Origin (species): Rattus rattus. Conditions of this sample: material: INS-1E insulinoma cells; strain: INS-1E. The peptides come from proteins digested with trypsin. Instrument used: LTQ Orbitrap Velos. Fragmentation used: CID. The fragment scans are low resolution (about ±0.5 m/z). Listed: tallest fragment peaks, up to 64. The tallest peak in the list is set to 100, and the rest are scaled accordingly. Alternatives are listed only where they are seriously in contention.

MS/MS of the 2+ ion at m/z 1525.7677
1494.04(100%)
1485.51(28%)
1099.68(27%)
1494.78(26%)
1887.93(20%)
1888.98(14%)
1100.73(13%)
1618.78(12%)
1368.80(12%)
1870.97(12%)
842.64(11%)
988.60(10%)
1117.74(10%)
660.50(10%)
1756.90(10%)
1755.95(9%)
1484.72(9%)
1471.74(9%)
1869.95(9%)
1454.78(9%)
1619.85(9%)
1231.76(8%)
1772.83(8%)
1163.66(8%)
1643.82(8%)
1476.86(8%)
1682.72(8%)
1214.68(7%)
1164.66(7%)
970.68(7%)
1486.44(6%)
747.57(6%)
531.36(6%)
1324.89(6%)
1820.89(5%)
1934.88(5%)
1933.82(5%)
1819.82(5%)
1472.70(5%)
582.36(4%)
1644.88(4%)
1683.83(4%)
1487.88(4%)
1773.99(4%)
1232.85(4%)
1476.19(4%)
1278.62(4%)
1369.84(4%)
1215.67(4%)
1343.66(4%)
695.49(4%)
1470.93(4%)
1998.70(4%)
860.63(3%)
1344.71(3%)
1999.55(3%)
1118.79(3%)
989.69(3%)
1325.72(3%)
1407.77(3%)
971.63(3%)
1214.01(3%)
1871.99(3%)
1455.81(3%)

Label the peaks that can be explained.
1163.66 is y10 | 1278.62 is y11 +D | 1407.77 is y12 +E | 1682.72 is y14 +FQ | 1819.82 is y15 +H | 1933.82 is y16 +N | 531.36 is b2 +(+304.21)-LL | 660.50 is b3 +E | 747.57 is b4 +S | 860.63 is b5 +L | 988.60 is b6 +Q | 1117.74 is b7 +E | 1231.76 is b8 +N | 1368.80 is b9 +H | 1643.82 is b11 +FQ | 1772.83 is b12 +E | 1887.93 is b13 +D | 842.64 is b5-H2O | 970.68 is b6-H2O | 1099.68 is b7-H2O | 1214.68 is b8-NH3 | 1755.95 is b12-NH3 | 1869.95 is b13-H2O | 1870.97 is b13-NH3 | 1487.88 is a10 | 989.69 is b6 M+1 | 1118.79 is b7 M+1 | 1164.66 is y10 M+1 | 1215.67 is b8-NH3 M+1 | 1232.85 is b8 M+1 | 1369.84 is b9 M+1 | 1644.88 is b11 M+1 | 1683.83 is y14 M+1 | 1756.90 is b12-NH3 M+1 | 1773.99 is b12 M+1 | 1820.89 is y15 M+1 | 1871.99 is b13-NH3 M+1 | 1888.98 is b13 M+1 | 1934.88 is y16 M+1

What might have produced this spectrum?
(+304.21)-LLESLQENHFQEDEQFLGAVM(+15.99)PR
Chance of being right: 0.99

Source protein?
Selenide, water dikinase 1 (Sephs1, A6JLZ9, Rattus norvegicus), residues 41 to 63.

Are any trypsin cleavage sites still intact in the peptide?
No.

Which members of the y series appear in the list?
y10, y11, y12, y14, y15 and y16.